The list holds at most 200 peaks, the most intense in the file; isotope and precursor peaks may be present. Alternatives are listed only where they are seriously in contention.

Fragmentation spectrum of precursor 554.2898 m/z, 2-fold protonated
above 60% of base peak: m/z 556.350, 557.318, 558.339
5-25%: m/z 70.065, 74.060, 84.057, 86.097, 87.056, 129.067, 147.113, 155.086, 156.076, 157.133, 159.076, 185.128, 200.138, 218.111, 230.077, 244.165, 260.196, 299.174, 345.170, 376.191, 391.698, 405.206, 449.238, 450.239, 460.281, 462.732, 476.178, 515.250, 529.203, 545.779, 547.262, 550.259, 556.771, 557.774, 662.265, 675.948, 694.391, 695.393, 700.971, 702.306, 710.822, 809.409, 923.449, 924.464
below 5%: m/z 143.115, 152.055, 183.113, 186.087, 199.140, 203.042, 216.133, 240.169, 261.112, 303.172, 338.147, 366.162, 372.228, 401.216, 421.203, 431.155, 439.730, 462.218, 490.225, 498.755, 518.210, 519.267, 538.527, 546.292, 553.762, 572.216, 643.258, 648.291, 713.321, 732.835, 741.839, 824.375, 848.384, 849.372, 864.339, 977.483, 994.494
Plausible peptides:
- LANDPHAEIK (firm)
Mods: none
Chemical formula: C48H78N14O16
Explained intensity: 21%
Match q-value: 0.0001
Neutral mass: 1106.565 Da
Stretches of unproven order: P5-H6, A7-E8
What each peak is:
70.065: immonium P
86.097: immonium L/I
87.056: immonium N
147.113: y1
157.133: a2
185.128: b2
260.196: y2
299.174: b3
405.206: y7++
460.281: y4
545.779: parent-NH3++
694.391: y6
695.393: y6 M+1
702.306: b7-NH3
809.409: y7
848.384: b8
923.449: y8
977.483: y9-NH3
994.494: y9

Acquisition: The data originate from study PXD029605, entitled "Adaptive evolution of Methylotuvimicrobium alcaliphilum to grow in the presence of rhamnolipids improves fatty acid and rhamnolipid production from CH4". The sample is from Methylotuvimicrobium alcaliphilum 20Z. Digest: trypsin. Instrument | 6550 iFunnel Q-TOF LC/MS.